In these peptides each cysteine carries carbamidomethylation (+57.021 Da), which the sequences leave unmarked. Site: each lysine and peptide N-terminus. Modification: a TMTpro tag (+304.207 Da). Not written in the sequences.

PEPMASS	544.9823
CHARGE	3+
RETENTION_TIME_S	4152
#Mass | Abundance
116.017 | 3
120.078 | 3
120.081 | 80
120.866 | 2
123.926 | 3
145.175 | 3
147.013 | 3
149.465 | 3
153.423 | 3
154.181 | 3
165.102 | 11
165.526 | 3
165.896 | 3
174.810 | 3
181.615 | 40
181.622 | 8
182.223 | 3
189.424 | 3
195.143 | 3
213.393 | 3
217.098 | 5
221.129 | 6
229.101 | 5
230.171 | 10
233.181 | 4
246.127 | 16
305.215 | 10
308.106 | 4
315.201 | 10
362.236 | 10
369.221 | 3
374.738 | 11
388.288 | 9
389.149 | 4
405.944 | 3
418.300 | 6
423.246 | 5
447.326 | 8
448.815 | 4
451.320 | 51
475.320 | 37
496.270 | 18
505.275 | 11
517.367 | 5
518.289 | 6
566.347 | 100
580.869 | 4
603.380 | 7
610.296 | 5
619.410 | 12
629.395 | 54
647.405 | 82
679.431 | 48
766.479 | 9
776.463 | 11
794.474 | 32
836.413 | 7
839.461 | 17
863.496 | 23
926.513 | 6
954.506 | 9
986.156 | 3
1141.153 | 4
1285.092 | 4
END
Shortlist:
1. GLATFCLDK (high, 99%)
Formula: C61[13C]14H123N13[15N]4O20S; Calculated mass: 1631.9202 Da; Precursor mass error: +3.0 ppm; Share of listed intensity explained: 66%; Bond coverage: 7 of 8; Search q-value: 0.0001
Explained peaks:
451.32 y1
566.35 y2
679.43 y3
839.46 y4
362.24 b1
475.32 b2
647.41 b4
794.47 b5
954.51 b6
629.40 b4-H2O
776.46 b5-H2O
447.33 a2
619.41 a4
766.48 a5
926.51 a6
308.11 FC internal
389.15 CLD internal
120.08 Imm-F
305.22 intact tag

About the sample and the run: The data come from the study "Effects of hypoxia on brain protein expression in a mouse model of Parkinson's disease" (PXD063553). The sample was taken from Mus musculus. Substantia nigra lysed in urea/SDS EPPS buffer, reduced, alkylated, SP3 cleanup, Lys-C/trypsin digestion, TMTpro labelling and pooling; Fe-NTA phosphopeptide enrichment, flow-through for total proteome with basic reversed-phase fractionation; Orbitrap Fusion Lumos/Eclipse LC-MS/MS. Sample details: strain: C57BL/6J; material: substantia nigra; extract: phosphopeptide enrichment (Fe-NTA); method: TMTpro multiplex, Orbitrap LC-MS/MS; mixed conditions: alpha-synuclein monomer or preformed fibril injection, normoxia (21% oxygen) or hypoxia (11% oxygen). Digestion enzyme: trypsin. Fragmentation = HCD.